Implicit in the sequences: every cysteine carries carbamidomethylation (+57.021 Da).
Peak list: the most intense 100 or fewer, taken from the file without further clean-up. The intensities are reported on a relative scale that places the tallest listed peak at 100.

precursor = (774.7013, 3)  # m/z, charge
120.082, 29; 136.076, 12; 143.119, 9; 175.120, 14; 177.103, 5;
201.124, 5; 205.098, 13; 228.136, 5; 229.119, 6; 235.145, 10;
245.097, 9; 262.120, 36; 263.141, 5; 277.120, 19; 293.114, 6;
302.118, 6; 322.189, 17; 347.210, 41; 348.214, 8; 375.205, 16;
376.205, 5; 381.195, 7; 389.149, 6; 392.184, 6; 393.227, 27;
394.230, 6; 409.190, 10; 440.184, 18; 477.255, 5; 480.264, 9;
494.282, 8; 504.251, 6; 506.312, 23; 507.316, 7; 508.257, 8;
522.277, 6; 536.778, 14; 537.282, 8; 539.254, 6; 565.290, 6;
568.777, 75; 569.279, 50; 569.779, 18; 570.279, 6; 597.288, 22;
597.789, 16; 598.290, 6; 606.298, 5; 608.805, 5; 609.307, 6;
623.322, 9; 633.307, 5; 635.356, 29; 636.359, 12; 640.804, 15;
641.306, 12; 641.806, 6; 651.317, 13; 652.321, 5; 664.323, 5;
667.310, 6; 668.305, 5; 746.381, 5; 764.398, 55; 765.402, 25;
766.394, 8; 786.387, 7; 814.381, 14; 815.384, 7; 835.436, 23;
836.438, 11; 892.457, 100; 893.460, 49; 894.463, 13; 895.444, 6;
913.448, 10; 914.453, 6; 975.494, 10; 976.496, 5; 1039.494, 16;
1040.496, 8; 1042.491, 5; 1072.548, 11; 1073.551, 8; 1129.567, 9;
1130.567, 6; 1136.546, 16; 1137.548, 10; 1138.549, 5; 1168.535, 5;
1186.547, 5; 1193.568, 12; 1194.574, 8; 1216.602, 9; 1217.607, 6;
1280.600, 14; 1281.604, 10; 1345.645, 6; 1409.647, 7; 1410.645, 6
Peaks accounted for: 175.12 (y1) | 322.19 (y2) | 393.23 (y3) | 506.31 (y4) | 635.36 (y5) | 764.40 (y6) | 835.44 (y7) | 892.46 (y8) | 1039.49 (y9) | 1136.55 (y10) | 568.78 (y10²⁺) | 1193.57 (y11) | 597.29 (y11²⁺) | 1280.60 (y12) | 640.80 (y12²⁺) | 1409.65 (y13) | 205.10 (b2) | 262.12 (b3) | 375.21 (b4) | 522.28 (b5) | 651.32 (b6) | 814.38 (b7) | 913.45 (b8) | 1042.49 (b9) | 1186.55 (b11) | 746.38 (y6-H2O) | 975.49 (y9-CH4SO) | 1072.55 (y10-CH4SO) | 536.78 (y10-CH4SO²⁺) | 1129.57 (y11-CH4SO) | 565.29 (y11-CH4SO²⁺) | 1216.60 (y12-CH4SO) | 608.81 (y12-CH4SO²⁺) | 1345.65 (y13-CH4SO) | 633.31 (b6-H2O) | 895.44 (b8-H2O) | 1168.54 (b11-H2O) | 177.10 (a2) | 347.21 (a4) | 494.28 (a5) | 623.32 (a6) | 786.39 (a7) | 201.12 (int VE-CO) | 228.14 (int GGI) | 229.12 (int VE) | 235.15 (int YV-CO) | 245.10 (int PM(ox)) | 263.14 (int YV) | 277.12 (int FE) | 293.11 (int EY) | 302.12 (int GPM(ox)) | 389.15 (int SGPM(ox)) | 392.18 (int EYV) | 440.18 (int FEY) | 539.25 (int FEYV) | 120.08 (imm F) | 136.08 (imm Y) | 348.21 (a4 isotope) | 376.21 (b4 isotope) | 394.23 (y3 isotope) | 507.32 (y4 isotope) | 537.28 (y10-CH4SO²⁺ isotope) | 569.28 (y10²⁺ isotope) | 569.78 (y10²⁺ 2nd isotope) | 570.28 (y10²⁺ 3rd isotope) | 597.79 (y11²⁺ isotope) | 598.29 (y11²⁺ 2nd isotope) | 609.31 (y12-CH4SO²⁺ isotope) | 636.36 (y5 isotope) | 641.31 (y12²⁺ isotope) | 641.81 (y12²⁺ 2nd isotope) | 652.32 (b6 isotope) | 765.40 (y6 isotope) | 815.38 (b7 isotope) | 836.44 (y7 isotope) | 893.46 (y8 isotope) | 894.46 (y8 2nd isotope) | 914.45 (b8 isotope) | 976.50 (y9-CH4SO isotope) | 1040.50 (y9 isotope) | 1073.55 (y10-CH4SO isotope) | 1130.57 (y11-CH4SO isotope) | 1137.55 (y10 isotope) | 1138.55 (y10 2nd isotope) | 1194.57 (y11 isotope) | 1217.61 (y12-CH4SO isotope) | 1281.60 (y12 isotope) | 1410.65 (y13 isotope)
First choice: FGGIFEYVESGPM(ox)GAEELAFR - 99%
Modifications: oxidation on M13
Chemical formula: C106H152N24O33S
Precursor mass error: +6.3 ppm
Explained intensity: 94%
Backbone bonds with an ion: 19 of 20
From protein: Glutamate receptor ionotropic, kainate 2 (GRIK2, Q13002)
Species: Homo sapiens
Precursor neutral mass: 2321.082 Da
Order not fixed by the main ion series: F1-G2

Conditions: The material is from Homo sapiens. Protein cleavage by trypsin. Fragmentation technique: HCD.